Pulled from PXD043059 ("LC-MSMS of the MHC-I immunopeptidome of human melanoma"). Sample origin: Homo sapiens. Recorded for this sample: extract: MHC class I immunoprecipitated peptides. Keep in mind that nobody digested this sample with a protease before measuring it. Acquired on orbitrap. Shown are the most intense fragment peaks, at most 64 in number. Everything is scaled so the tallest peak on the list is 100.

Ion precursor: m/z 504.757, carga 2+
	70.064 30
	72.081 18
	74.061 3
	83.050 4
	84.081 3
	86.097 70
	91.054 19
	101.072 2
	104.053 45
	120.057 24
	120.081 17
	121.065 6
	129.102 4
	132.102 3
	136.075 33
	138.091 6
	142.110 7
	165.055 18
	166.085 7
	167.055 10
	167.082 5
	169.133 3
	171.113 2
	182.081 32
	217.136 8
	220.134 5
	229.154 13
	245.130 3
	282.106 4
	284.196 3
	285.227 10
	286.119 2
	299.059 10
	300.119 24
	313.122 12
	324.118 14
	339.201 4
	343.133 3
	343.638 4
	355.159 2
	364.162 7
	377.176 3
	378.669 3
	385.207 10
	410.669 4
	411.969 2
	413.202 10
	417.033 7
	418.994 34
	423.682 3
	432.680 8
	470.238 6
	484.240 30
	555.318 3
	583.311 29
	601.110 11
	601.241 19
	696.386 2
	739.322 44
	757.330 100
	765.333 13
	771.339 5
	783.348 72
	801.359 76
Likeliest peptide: PSDIAVIMY
Confidence in the match: 99%
Theoretical neutral mass: 1007.4998 Da
Share of listed intensity explained: 36%
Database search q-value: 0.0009
Stretches of unproven order: P1-D3
Labelled peaks: 182.081 = y1+; 313.122 = y2+; 300.119 = b3+; 413.202 = b4+; 484.240 = b5+; 583.311 = b6+; 696.386 = b7+; 167.082 = b2-H2O+; 282.106 = b3-H2O+; 385.207 = a4+; 284.196 = int. IAV; 70.064 = imm. P; 72.081 = imm. V; 86.097 = imm. L/I; 104.053 = imm. M; 136.075 = imm. Y